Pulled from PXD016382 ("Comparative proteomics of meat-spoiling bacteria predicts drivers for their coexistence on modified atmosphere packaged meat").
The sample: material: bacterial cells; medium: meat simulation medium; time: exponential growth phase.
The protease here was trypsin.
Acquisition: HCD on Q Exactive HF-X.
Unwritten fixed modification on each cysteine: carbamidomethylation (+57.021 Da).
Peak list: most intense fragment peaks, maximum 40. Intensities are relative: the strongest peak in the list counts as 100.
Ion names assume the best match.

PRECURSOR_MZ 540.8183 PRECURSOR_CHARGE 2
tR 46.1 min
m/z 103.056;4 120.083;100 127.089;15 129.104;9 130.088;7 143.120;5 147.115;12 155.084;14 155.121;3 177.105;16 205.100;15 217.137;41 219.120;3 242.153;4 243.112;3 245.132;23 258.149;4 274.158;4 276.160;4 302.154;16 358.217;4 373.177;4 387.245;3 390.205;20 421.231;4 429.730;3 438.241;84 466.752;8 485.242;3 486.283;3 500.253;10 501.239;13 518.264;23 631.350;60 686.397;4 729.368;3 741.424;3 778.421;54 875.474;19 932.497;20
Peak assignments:
mz,ion
147.115,y1 +K
130.088,y1-NH3
143.120,a2
Top candidate: AVM(ox)AGLVYIK
ID confidence: uncertain, 60%
Neutral mass: 1079.622 Da